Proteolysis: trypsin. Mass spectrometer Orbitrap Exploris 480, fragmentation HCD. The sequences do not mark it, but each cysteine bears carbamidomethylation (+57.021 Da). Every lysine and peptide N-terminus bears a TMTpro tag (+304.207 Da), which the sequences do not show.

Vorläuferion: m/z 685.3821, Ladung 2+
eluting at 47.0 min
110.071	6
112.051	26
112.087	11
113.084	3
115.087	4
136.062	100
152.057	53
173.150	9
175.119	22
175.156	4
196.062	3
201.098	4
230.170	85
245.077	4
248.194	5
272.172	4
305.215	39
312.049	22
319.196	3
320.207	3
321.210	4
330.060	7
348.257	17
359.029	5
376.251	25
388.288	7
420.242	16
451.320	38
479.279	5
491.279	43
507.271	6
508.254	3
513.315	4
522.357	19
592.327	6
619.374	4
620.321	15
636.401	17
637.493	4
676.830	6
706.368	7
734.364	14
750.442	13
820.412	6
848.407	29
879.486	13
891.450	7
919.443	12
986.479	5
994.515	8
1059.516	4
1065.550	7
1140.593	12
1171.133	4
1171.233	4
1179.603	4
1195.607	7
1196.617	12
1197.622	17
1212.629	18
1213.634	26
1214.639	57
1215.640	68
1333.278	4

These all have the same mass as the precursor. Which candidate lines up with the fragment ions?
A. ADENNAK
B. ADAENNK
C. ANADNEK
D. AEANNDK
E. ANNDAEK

Option A. b and y ions matched: 12 for A, 6 for B, 4 for C, 4 for D and 4 for E.

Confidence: confident
Peak identities: 305.215 (intact tag) | 348.257 (a1) | 376.251 (b1) | 451.320 (y1) | 491.279 (b2) | 522.357 (y2) | 592.327 (a3) | 619.374 (y3-NH3) | 620.321 (b3) | 636.401 (y3) | 706.368 (a4) | 734.364 (b4) | 750.442 (y4) | 820.412 (a5) | 848.407 (b5) | 879.486 (y5) | 891.450 (a6) | 919.443 (b6) | 994.515 (y6)